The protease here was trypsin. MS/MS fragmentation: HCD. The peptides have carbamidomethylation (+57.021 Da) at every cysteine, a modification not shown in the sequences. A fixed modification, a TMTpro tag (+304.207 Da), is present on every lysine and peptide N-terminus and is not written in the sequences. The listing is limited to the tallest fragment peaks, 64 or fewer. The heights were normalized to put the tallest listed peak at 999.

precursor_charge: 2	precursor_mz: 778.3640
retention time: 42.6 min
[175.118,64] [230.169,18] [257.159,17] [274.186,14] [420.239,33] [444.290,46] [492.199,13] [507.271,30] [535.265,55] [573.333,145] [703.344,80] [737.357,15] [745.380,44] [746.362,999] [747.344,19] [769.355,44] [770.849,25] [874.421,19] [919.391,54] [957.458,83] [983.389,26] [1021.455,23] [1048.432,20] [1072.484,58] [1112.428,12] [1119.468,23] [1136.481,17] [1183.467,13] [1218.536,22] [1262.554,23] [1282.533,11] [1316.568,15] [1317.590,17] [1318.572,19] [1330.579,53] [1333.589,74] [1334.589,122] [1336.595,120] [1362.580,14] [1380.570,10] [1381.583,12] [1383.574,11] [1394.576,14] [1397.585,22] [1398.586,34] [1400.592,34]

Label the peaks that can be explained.
175.118 (y1); 257.159 (y2-17); 274.186 (y2); 420.239 (b1); 444.290 (y4); 507.271 (a2); 535.265 (b2); 573.333 (y5); 745.380 (y7); 746.362 (precursor-64^2); 747.344 (b4-64); 769.355 (precursor-18^2); 874.421 (y8); 919.391 (b6-64); 957.458 (y9-64); 983.389 (b6); 1021.455 (y9); 1048.432 (b7-64); 1072.484 (y10-64); 1112.428 (b7); 1119.468 (b8-64); 1136.481 (y10); 1183.467 (b8); 1218.536 (b9-64); 1282.533 (b9)

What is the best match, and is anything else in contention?
DDM(+15.99)EGDEAVVR
Certainty: secure

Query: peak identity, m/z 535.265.
m/z 535.265 is labelled b2, which refers to the first 2 residues (DD), charge 1+.

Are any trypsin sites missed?
Count: 0.

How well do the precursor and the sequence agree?
The deviation from the calculated m/z of 778.3651 is -1.4 ppm.

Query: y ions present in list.
y1, y2, y4, y5, y7, y8, y9 and y10.